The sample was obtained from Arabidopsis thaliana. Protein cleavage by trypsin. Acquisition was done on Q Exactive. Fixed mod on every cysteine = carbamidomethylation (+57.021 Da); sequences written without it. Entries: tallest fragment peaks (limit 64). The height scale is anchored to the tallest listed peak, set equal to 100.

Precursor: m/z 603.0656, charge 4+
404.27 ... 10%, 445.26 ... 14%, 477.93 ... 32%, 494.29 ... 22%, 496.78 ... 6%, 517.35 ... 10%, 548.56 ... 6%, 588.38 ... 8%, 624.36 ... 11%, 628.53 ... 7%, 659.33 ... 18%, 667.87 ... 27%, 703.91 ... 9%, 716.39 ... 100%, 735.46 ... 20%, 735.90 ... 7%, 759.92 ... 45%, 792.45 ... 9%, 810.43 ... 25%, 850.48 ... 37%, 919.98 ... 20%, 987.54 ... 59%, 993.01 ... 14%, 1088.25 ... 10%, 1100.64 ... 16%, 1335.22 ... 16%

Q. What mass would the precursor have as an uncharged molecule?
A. (m/z − 1.00728) × 4 = 2408.233 Da.

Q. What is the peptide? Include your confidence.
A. DVPIFSMTSPSFLHDFAITKR
Conf.: 99%
Other possibilities: nothing close

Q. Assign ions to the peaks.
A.
- 716.39: y12++
- 987.54: y8+
- 759.92: y13++
- 850.48: y7+
- 477.93: y12+++
- 667.87: y11++
- 810.43: y14++
- 735.46: y6+
- 659.33: b6+
- 1100.64: y9+
- 993.01: y17++
- 624.36: y10++
- 517.35: y4+
- 404.27: y3+
- 588.38: y5+